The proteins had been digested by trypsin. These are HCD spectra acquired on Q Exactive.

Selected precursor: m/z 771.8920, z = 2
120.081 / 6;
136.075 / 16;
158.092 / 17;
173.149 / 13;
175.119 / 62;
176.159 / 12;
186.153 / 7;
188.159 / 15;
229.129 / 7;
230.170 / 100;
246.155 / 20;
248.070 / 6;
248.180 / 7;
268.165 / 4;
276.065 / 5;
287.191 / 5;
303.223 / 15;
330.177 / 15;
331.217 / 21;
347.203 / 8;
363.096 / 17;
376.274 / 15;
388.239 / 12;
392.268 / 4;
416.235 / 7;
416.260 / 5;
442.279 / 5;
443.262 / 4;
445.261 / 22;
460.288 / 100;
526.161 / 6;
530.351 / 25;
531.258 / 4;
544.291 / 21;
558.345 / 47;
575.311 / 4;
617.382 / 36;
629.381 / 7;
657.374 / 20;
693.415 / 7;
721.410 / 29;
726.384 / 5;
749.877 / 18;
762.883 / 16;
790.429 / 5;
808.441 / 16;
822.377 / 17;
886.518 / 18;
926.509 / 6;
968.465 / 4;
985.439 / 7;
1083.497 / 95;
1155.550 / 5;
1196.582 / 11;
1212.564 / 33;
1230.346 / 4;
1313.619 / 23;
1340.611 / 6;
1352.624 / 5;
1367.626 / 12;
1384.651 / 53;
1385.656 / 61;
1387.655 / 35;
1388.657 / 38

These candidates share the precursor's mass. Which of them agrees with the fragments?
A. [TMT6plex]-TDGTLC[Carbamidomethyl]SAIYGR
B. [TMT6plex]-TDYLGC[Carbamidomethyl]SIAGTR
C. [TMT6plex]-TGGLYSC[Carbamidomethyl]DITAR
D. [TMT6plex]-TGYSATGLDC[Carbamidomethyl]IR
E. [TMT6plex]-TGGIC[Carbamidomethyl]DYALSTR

It is C, [TMT6plex]-TGGLYSC[Carbamidomethyl]DITAR.

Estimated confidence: 99%
Fragment ions: 460.288 is y4; 230.170 is intact tag; 1083.497 is b8; 175.119 is y1; 558.345 is b4; 1212.564 is y11; 721.410 is b5; 530.351 is a4; 445.261 is b3; 331.217 is b1; 246.155 is y2; 822.377 is y7; 158.092 is y1-NH3; 363.096 is SC[Carbamidomethyl]D internal; 808.441 is b6; 136.075 is imm. Y; 762.883 is parent-H2O++; 303.223 is a1; 330.177 is y3-NH3; 388.239 is b2; 1196.582 is b9; 347.203 is y3; 229.129 is y2-NH3; 693.415 is a5; 985.439 is y8; 248.070 is SC[Carbamidomethyl] internal; 526.161 is YSC[Carbamidomethyl]D internal; 1155.550 is y10; 276.065 is C[Carbamidomethyl]D internal; 442.279 is y4-H2O; 790.429 is b6-H2O; 443.262 is y4-NH3; 575.311 is y5; 968.465 is b7